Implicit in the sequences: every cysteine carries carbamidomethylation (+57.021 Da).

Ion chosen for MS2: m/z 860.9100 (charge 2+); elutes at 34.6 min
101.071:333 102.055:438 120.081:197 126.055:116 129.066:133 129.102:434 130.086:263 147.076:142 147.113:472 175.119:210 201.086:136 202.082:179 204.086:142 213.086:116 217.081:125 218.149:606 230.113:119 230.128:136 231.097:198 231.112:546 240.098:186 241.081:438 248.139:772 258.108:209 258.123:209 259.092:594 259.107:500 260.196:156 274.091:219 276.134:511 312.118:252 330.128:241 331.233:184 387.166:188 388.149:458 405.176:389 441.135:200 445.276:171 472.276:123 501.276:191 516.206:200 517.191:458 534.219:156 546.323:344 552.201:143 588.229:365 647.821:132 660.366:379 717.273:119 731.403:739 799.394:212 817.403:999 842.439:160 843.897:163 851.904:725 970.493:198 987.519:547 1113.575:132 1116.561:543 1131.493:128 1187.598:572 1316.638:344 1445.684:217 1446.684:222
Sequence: QFEEAEQQANTNLAK (confidence 99%)
Modified residues: none
Molecular formula: C72H113N21O28
Calculated mass: 1719.8064 Da
Matched intensity: 76%
Bond coverage: 12 of 14
From protein: Myosin-7B (MYH7B, A7E2Y1)
Protein's organism: Homo sapiens
Stretches of unproven order: Q1-F2
Fragment ions: 248.139 (a2+), 731.403 (y7+), 851.904 (prec-H2O++), 218.149 (y2+), 259.092 (int. EE), 1187.598 (y11+), 987.519 (y9+), 1116.561 (y10+), 276.134 (b2+), 259.107 (b2-NH3+), 147.113 (y1+), 388.149 (b3-NH3+), 517.191 (b4-NH3+), 241.081 (int. EE-H2O), 102.055 (immonium E), 129.102 (y1-H2O+), 405.176 (b3+), 660.366 (y6+), 588.229 (b5-NH3+), 546.323 (y5+), 1316.638 (y12+), 101.071 (a1+), 130.086 (y1-NH3+), 312.118 (int. EEA-H2O), 330.128 (int. EEA), 1446.684 (y13+ isotope), 1445.684 (y13+), 258.123 (b2-H2O+), 258.108 (int. EQ), 516.206 (b4-H2O+), 231.097 (int. EE-CO), 970.493 (y9-NH3+), 120.081 (immonium F), 387.166 (b3-H2O+), 240.098 (int. EQ-H2O), 331.233 (y3+), 445.276 (y4+), 842.439 (y8-NH3+), 534.219 (b4+), 201.086 (int. EA), 230.113 (int. EQ-CO), 717.273 (b6-NH3+)

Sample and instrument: Organism of origin: Homo sapiens. Sample details: method: strong cation exchange fractionation; extract: strong cation exchange peptide fraction; fraction: SCX fraction 2. Protease used: trypsin. Fragmentation: HCD.